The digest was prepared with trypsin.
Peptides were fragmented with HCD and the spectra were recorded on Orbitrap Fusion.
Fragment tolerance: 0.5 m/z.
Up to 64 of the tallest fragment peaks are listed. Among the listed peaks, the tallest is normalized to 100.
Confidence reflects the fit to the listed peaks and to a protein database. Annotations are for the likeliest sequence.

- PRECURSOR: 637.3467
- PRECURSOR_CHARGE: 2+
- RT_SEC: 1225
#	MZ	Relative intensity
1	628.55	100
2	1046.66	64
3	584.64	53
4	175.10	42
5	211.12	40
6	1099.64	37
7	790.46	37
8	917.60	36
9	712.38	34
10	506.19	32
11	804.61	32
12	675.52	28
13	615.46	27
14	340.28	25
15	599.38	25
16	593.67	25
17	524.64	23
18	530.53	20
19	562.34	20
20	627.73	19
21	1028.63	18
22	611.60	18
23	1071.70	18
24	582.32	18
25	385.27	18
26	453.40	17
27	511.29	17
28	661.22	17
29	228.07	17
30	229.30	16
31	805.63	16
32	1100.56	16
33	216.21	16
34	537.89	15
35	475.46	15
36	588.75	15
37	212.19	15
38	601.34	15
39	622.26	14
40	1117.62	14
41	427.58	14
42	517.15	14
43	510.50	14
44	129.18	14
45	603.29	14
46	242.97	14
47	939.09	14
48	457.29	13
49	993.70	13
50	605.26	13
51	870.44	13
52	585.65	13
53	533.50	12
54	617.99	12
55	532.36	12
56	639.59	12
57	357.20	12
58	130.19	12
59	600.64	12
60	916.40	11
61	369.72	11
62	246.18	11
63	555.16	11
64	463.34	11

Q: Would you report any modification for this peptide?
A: The answer is no.

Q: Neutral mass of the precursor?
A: Applying (m/z − 1.00728) × 2 yields 1272.679 Da.

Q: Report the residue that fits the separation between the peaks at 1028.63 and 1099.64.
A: Gap 71.01: alanine (A), residue mass 71.04.

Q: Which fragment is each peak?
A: 175.10 (y1), 246.18 (y2), 475.46 (y4), 562.34 (y5), 675.52 (y6), 804.61 (y7), 917.60 (y8), 1046.66 (y9), 357.20 (b3), 599.38 (b5), 712.38 (b6), 1028.63 (b9), 1099.64 (b10), 457.29 (y4-H2O), 211.12 (b2-NH3), 340.28 (b3-NH3), 453.40 (b4-NH3), 582.32 (b5-NH3), 628.55 (precursor-H2O(2+)), 805.63 (y7 iso1), 1100.56 (b10 iso1)

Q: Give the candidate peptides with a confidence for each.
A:
1. AREIELSQTAR - 99%